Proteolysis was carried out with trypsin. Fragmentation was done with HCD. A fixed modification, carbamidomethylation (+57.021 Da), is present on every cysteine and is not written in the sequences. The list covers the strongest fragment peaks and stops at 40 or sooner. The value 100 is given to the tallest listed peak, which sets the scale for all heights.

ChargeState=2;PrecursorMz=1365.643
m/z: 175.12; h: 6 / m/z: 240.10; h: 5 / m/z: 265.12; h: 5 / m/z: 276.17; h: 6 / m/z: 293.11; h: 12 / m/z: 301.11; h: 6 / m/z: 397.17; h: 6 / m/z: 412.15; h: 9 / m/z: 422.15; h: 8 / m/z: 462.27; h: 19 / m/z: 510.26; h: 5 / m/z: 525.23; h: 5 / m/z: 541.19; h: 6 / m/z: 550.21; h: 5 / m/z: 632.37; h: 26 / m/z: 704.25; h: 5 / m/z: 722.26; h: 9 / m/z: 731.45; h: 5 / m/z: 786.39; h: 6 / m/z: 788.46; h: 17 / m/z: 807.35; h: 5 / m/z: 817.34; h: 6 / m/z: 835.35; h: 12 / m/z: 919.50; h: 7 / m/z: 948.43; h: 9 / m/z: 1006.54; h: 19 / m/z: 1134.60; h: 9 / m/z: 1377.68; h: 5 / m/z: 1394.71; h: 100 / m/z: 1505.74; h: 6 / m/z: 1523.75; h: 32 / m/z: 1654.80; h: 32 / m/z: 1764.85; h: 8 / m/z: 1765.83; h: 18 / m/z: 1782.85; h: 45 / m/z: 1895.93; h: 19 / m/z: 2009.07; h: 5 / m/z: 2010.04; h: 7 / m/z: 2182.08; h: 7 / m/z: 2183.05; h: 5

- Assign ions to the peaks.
  175.12 -> y1 +R, 276.17 -> y2 +T, 462.27 -> y4 +SV, 632.37 -> y6 +GI, 731.45 -> y7 +V, 788.46 -> y8 +G, 919.50 -> y9 +M, 1006.54 -> y10 +S, 1134.60 -> y11 +Q, 1394.71 -> y13 +PY, 1523.75 -> y14 +E, 1654.80 -> y15 +M, 1782.85 -> y16 +Q, 1895.93 -> y17 +I, 293.11 -> b2 +YE, 422.15 -> b3 +E, 550.21 -> b4 +Q, 722.26 -> b6 +GD, 835.35 -> b7 +L, 948.43 -> b8 +I, 1377.68 -> y13-17, 1505.74 -> y14-18, 1764.85 -> y16-18, 1765.83 -> y16-17, 704.25 -> b6-18, 817.34 -> b7-18, 265.12 -> a2, 807.35 -> a7, 301.11 -> int QGD

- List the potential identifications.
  {"YEEQGDLIQMEPYQSMGVGISVTR": "firm"}

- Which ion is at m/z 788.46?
  The peak at m/z 788.46 is assigned to y8, which represents the last 8 residues (GVGISVTR), charge 1+.